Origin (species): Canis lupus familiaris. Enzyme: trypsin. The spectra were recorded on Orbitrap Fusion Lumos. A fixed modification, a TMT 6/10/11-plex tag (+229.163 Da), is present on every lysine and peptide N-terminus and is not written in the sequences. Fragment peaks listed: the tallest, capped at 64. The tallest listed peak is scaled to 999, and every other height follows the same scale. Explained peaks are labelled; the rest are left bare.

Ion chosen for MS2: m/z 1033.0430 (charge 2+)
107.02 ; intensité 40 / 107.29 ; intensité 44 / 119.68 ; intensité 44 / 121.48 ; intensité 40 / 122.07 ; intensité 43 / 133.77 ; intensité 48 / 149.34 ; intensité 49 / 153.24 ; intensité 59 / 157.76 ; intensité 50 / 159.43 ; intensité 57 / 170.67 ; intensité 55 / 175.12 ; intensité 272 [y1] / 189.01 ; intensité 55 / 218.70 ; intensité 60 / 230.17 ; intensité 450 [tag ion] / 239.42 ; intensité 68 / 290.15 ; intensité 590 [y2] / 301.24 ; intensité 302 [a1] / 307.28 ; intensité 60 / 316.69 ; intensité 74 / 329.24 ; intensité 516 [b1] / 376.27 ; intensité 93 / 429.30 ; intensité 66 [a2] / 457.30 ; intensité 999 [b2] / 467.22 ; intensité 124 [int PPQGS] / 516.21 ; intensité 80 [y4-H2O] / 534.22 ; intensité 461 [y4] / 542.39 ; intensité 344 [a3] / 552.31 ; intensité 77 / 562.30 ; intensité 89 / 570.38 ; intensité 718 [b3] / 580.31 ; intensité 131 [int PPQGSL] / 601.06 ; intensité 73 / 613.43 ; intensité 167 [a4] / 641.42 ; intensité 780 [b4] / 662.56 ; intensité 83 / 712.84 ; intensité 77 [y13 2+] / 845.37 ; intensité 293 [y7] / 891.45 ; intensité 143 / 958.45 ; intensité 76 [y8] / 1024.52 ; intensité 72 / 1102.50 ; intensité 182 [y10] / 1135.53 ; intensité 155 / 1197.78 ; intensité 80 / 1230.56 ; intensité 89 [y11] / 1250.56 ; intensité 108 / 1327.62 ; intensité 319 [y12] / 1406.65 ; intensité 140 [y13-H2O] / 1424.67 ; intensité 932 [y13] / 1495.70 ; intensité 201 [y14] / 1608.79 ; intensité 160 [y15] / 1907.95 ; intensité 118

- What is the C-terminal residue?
  R = arginine.

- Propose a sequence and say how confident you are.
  {"VQLAPPQGSLPVDEDDR": "very strong, 99%"}